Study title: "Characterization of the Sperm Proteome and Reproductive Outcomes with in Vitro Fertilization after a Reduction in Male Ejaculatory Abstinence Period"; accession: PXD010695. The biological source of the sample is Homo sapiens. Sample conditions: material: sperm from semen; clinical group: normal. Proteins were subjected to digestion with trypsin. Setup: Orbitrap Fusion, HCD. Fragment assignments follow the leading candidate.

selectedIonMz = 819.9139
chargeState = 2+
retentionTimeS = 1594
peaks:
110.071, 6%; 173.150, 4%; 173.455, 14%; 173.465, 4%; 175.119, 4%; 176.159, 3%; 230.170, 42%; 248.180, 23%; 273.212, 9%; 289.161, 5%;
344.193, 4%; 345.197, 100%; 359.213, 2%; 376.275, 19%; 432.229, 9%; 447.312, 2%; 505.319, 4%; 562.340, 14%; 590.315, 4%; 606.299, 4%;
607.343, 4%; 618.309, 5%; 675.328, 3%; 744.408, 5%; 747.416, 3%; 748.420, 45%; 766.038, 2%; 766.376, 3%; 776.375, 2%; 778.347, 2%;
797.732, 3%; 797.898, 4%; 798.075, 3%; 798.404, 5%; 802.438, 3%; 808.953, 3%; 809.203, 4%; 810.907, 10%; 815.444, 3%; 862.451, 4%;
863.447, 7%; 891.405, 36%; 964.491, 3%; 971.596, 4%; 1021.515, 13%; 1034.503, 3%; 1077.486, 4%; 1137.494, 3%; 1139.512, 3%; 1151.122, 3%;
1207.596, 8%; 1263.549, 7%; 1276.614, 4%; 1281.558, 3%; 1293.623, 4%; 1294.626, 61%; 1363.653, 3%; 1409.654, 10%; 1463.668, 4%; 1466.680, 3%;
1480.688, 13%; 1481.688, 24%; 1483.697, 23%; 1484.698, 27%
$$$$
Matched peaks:
- 230.170: intact tag
- 345.197: b1
- 376.275: y1
- 432.229: b2
- 505.319: y2
- 562.340: y3
- 590.315: a3
- 618.309: b3
- 675.328: b4
- 748.420: y4
- 776.375: b5
- 810.907: parent-H2O++
- 863.447: y5
- 891.405: b6
- 964.491: y6
- 1021.515: y7
- 1077.486: b7
- 1207.596: y8
- 1263.549: b9
- 1276.614: y9-H2O
- 1294.626: y9
Proposed peptides: {"(tmt)-N(deam)SWGTDWGEK(tmt)": 0.99}
Mods: a TMT 6/10/11-plex tag on the N-terminus, deamidation on N1 and a TMT 6/10/11-plex tag on K10 | Molecular formula: C68[13C]8H109N15[15N]2O23 | Calculated monoisotopic mass: 1637.8091 Da | Precursor mass error: +2.5 ppm | Share of listed intensity explained: 60% | Bond coverage: 9 of 9 | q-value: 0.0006 | Precursor neutral mass: 1637.813 Da | Stretches of unproven order: none